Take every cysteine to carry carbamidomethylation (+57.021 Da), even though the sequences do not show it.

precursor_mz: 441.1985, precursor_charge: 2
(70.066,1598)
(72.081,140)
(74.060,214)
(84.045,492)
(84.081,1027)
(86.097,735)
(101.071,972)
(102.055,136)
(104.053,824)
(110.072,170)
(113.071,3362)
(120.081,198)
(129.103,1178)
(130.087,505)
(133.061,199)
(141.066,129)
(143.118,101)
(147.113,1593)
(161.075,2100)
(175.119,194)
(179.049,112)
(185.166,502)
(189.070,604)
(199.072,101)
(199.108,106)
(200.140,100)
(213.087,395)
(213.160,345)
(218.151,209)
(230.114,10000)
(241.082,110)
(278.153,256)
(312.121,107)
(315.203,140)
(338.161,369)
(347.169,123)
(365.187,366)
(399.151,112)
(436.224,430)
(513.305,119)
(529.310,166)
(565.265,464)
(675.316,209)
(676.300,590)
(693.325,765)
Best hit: GMQEASMK - 99%
Chemical formula: C34H60N10O13S2 | Precursor mass error: +4.7 ppm | Share of listed intensity explained: 40% | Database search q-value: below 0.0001 | Residues whose order the peaks leave open: G1-M2
Interpreted peaks: 161.075: a2; 147.113: y1; 129.103: y1-H2O; 84.081: imm K-NH3; 101.071: imm Q; 104.053: imm M; 693.325: y6; 189.070: b2; 676.300: y6-NH3; 130.087: y1-NH3; 84.045: imm E-H2O; 565.265: y5; 436.224: y4; 338.161: y6-H2O++; 365.187: y3; 278.153: y2; 675.316: y6-H2O; 102.055: imm E; 347.169: y6++

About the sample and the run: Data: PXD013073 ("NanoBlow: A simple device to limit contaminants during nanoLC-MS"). The biological material was derived from Mus musculus. Experimental condition: material: brain tryptic digest; dose: 100 ng peptide injected. Proteolysis: trypsin. Run on Q Exactive, fragmented with HCD.